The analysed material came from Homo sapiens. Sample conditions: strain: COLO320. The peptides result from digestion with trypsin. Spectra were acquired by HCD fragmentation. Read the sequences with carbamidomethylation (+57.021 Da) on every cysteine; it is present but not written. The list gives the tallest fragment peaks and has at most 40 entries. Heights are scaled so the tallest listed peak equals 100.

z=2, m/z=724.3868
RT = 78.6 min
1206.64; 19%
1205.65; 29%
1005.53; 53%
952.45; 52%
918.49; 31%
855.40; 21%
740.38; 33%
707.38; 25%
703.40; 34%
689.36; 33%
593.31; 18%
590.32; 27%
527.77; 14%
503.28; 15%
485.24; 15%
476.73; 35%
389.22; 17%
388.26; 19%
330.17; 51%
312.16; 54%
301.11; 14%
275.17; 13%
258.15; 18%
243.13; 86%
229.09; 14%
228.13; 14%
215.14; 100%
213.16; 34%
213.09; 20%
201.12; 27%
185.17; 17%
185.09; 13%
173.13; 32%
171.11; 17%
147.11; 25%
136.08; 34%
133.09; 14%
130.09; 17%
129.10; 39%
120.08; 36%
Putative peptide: IESLSSQLSN[Deamidated]LQK (almost certain)
Modifications: deamidation on N10; Monoisotopic mass: 1446.7566 Da; Bond coverage: 10 of 12; Species: Homo sapiens; Precursor neutral mass: 1446.759 Da; Order not fixed by the main ion series: I1-E2, S6-Q7
Fragment ions:
1206.64; 19% ?
1205.65; 29% y11
1005.53; 53% y9
952.45; 52% ?
918.49; 31% y8
855.40; 21% ?
740.38; 33% ?
707.38; 25% ?
703.40; 34% y6
689.36; 33% ?
593.31; 18% ?
590.32; 27% y5
527.77; 14% ?
503.28; 15% y4
485.24; 15% ?
476.73; 35% ?
389.22; 17% ?
388.26; 19% y3
330.17; 51% b3
312.16; 54% b3-H2O
301.11; 14% ?
275.17; 13% y2
258.15; 18% y2-NH3
243.13; 86% b2
229.09; 14% ?
228.13; 14% ?
215.14; 100% a2
213.16; 34% ?
213.09; 20% ?
201.12; 27% internal SL
185.17; 17% ?
185.09; 13% ?
173.13; 32% internal SL-CO
171.11; 17% ?
147.11; 25% y1
136.08; 34% ?
133.09; 14% ?
130.09; 17% y1-NH3
129.10; 39% y1-H2O
120.08; 36% ?